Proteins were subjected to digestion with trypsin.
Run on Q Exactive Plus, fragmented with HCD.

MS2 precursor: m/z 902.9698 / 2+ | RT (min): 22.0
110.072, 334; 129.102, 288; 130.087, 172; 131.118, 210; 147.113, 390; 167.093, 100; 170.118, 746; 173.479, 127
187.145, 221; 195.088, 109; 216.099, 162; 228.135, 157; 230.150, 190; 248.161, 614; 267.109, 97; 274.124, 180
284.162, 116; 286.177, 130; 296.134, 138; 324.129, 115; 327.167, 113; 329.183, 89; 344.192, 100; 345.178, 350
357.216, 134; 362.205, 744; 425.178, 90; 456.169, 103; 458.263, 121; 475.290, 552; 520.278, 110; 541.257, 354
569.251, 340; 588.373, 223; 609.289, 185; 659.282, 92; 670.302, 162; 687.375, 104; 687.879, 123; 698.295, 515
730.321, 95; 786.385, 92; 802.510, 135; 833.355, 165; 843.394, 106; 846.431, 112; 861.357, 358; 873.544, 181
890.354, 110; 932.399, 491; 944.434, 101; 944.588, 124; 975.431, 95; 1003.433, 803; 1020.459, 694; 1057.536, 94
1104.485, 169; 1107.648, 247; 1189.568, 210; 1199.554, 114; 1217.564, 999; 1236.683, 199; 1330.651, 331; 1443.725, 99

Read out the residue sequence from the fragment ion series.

For the precursor at m/z 902.9698 in charge state 2+, the neutral mass is 1803.925 Da.

For the y series, read from the C-terminus and start from water plus a proton (19.018):
y1 147.113: +128.095 = K
y2 248.161: +101.048 = T
y3 362.205: +114.044 = N
y4 475.290: +113.085 = L/I
y5 588.373: +113.083 = L/I
y 802.510: +214.137 = maybe L/I + T; order not shown
y 873.544: +71.034 = A
y 944.588: +71.044 = A
y 1107.648: +163.060 = Y
y 1236.683: +129.035 = E
From the last y ion to the intact peptide (MH+): 568.25 = an unassigned stretch

Reading the b ions from the N-terminus, with a proton (1.007) as the start:
b2 274.124: +273.117 = maybe C(+57.02) + L/I, or S + W; order not shown
b 569.251: +295.127 = an unassigned stretch
b 698.295: +129.044 = E
b 861.357: +163.062 = Y
b 932.399: +71.042 = A
b 1003.433: +71.034 = A
b 1217.564: +214.131 = maybe L/I + T; order not shown
b 1330.651: +113.087 = L/I
b 1443.725: +113.074 = L/I
Last b -> MH+ - H2O (whole peptide): 343.20 = an unassigned stretch

Sequence with mass gaps: [273.117 Da][295.127 Da]EYAA[214.131 Da]LLNTK. Leu and Ile weigh the same, so both are written L.

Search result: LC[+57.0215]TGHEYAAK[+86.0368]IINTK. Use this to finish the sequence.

273.117 Da is LC[+57.0215], whose residues add up to 273.115.
295.127 Da is TGH, whose residues add up to 295.128.
214.131 Da is K[+86.0368], whose residues add up to 214.132.
The whole peptide comes to 1803.919 Da, against 1803.925 measured.

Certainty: high, 90%
Assignments:
b10 1217.564
b9 1003.433
y3 362.205
y2 248.161
y4 475.290
b6 698.295
b8 932.399
y1 147.113
b7 861.357
a5 541.257
y3-NH3 345.178
b5 569.251
imm. H 110.072
b11 1330.651
y1-H2O 129.102
y9 1107.648
y5 588.373
a10 1189.568
y10 1236.683
y2-H2O 230.150
b10++ 609.289
y7 873.544
b2 274.124
y1-NH3 130.087
a6 670.302
internal NT 216.099
internal IN 228.135
internal TGH 296.134
y6 802.510
internal AAK[+86.0368] 357.216
internal AK[+86.0368] 286.177
y8 944.588
y11++ iso1 687.879
y4-NH3 458.263
internal GHE 324.129
b10-H2O 1199.554
y14++ 846.431
internal YAAK[+86.0368] 520.278
internal GH 195.088
y11++ 687.375
internal C[+57.0215]TGH 456.169
internal GH-CO 167.093
y3-H2O 344.192
b12 1443.725
internal HE 267.109
internal TGHE 425.178
internal INT 329.183